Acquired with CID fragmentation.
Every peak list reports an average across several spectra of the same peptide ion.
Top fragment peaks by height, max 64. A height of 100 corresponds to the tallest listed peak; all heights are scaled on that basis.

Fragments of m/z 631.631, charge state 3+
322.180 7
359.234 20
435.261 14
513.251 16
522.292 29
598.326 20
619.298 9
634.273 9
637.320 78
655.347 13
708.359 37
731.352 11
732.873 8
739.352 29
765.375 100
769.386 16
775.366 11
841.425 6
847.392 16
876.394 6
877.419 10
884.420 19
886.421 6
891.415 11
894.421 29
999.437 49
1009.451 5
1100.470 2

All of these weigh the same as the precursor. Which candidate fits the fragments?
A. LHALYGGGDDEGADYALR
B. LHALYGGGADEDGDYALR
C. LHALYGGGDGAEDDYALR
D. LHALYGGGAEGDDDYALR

Result: A, LHALYGGGDDEGADYALR. Tally of matched b and y ions: 14 for A, 8 for B, 10 for C and 8 for D.

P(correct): 99%
Ions assigned: 359.234: y3+ +ALR; 522.292: y4+ +Y; 637.320: y5+ +D; 708.359: y6+ +A; 765.375: y7+ +G; 894.421: y8+ +E; 1009.451: y9+ +D; 322.180: b3+ +LHA; 435.261: b4+ +L; 598.326: b5+ +Y; 655.347: b6+ +G; 769.386: b8+ +GG; 884.420: b9+ +D; 999.437: b10+ +D; 619.298: y5-H2O+; 876.394: y8-H2O+